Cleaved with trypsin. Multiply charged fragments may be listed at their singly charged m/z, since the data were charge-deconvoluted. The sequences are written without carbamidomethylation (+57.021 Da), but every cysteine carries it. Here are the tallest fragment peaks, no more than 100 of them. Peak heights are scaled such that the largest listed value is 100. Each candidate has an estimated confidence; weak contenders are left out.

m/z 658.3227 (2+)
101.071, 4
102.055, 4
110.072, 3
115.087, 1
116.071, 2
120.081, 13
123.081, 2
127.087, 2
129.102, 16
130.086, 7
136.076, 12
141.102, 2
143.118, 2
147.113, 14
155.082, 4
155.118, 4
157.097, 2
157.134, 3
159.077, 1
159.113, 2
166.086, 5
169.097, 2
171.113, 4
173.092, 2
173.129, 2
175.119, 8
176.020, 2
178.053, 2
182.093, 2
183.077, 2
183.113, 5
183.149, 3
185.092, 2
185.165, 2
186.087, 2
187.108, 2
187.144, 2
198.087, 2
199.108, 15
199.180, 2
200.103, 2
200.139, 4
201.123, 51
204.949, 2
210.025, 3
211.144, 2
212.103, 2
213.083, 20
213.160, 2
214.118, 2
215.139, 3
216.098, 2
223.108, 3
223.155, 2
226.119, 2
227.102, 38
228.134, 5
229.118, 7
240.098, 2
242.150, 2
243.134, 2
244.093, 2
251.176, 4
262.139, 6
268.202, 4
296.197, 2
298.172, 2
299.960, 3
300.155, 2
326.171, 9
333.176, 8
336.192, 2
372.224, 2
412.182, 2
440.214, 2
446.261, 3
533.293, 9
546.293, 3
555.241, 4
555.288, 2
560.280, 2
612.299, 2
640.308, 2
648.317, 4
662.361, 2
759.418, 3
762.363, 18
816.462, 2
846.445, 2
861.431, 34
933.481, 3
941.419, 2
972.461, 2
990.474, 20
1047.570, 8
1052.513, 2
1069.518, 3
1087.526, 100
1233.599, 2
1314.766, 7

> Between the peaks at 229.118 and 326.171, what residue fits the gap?
The two peaks differ by 97.053; this matches proline (P), residue mass 97.053.

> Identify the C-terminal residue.
Lysine, i.e. K.

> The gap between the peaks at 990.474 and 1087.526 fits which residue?
The match is proline (P): gap 97.052, residue mass 97.053.

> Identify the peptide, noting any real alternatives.
- DLPEVNDSIADK | very high, 99%

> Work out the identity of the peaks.
mz,ion
1087.526,y10
201.123,a2
227.102,internal-PE
861.431,y8
990.474,y9
762.363,y7
129.102,y1-H2O
199.108,internal-PE-CO
147.113,y1
326.171,b3
533.293,y5
333.176,y3
229.118,b2
130.086,y1-NH3
262.139,y2
102.055,Imm-E
555.241,internal-PEVND
648.317,y6
446.261,y4
1069.518,y10-H2O
183.149,internal-LP-CO
972.461,y9-H2O
300.155,internal-IAD
440.214,internal-PEVN
211.144,internal-LP
298.172,a3
214.118,internal-VN